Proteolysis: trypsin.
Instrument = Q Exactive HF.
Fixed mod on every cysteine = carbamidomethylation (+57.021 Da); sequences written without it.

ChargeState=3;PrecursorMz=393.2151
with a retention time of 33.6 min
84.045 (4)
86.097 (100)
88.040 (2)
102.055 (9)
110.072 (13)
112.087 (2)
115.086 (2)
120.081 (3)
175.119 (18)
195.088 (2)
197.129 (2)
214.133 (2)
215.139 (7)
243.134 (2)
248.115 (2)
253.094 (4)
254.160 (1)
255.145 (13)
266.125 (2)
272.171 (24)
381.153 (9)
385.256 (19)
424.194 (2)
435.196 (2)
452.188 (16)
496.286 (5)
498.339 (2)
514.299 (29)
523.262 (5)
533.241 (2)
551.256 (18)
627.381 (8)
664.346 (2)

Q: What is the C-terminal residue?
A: That is arginine (R).

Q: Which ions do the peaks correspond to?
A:
84.045 → immonium E-H2O
86.097 → immonium L/I
88.040 → immonium D
102.055 → immonium E
110.072 → immonium H
112.087 → immonium R-NH3
175.119 → y1
215.139 → internal IE-CO
243.134 → internal IE
248.115 → b3-H2O
253.094 → internal HD
254.160 → y2-H2O
255.145 → y2-NH3
266.125 → b3
272.171 → y2
381.153 → b4
385.256 → y3
424.194 → a5
452.188 → b5
496.286 → y4-H2O
514.299 → y4
523.262 → a6
533.241 → b6-H2O
551.256 → b6
627.381 → y5
664.346 → b7

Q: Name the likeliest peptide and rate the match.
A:
1. GAHDAVIEIPR, very high, 99%

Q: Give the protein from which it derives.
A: Inorganic diphosphatase (NMQ05_02830, A0ACD4B822, Microbacterium maritypicum), residues 2 to 12.

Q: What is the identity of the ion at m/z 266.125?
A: The annotation at m/z 266.125 is b3, which stands for the first 3 residues (GAH), charge 1+.